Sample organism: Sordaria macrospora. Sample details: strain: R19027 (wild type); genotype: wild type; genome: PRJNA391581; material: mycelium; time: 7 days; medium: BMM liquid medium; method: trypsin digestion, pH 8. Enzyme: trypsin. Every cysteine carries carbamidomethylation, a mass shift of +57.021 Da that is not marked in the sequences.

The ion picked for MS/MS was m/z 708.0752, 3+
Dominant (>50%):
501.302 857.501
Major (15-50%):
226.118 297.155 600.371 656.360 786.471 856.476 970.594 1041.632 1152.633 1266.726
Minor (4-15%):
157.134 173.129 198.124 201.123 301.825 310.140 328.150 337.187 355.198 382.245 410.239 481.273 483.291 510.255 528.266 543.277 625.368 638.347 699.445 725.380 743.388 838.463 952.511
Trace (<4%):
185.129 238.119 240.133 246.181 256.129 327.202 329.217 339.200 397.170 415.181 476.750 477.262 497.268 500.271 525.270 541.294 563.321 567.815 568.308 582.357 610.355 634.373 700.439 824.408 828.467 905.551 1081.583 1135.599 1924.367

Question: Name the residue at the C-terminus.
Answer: Lysine (K)

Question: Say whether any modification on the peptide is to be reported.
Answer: No modifications to list.

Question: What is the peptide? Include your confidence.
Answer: TVKPTESIPQAIASVVPGTVK
ID confidence: confident, 99%
Lower-ranked matches: none found

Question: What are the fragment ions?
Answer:
  501.302 y5
  857.501 y9
  786.471 y8
  656.360 b6
  226.118 PQ internal
  297.155 PQA internal
  856.476 b8
  1152.633 b11
  600.371 y6
  1266.726 y13
  1041.632 y11
  970.594 y10
  410.239 IPQA internal
  483.291 y5-H2O
  638.347 b6-H2O
  838.463 b8-H2O
  625.368 y13-NH3 2+
  699.445 y7
  355.198 VPGT internal
  173.129 a2
  743.388 b7
  198.124 PQ-CO internal
  725.380 b7-H2O
  528.266 PTESI internal
  310.140 PTE-H2O internal
  481.273 PQAIA internal
  328.150 PTE internal
  157.134 AI-CO internal
  201.123 b2
  256.129 PGT internal
  327.202 KPT internal
  185.129 AI internal
  415.181 PTES internal
  329.217 b3
  568.308 b11-NH3 2+
  238.119 PGT-H2O internal
  541.294 b10 2+
  1135.599 b11-NH3
  246.181 y2
  567.815 b11-H2O 2+
  477.262 b9 2+
  582.357 y6-H2O
  339.200 IPQ internal
  1081.583 b10

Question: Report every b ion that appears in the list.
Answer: b2, b3, b6, b7, b8, b9, b10 and b11.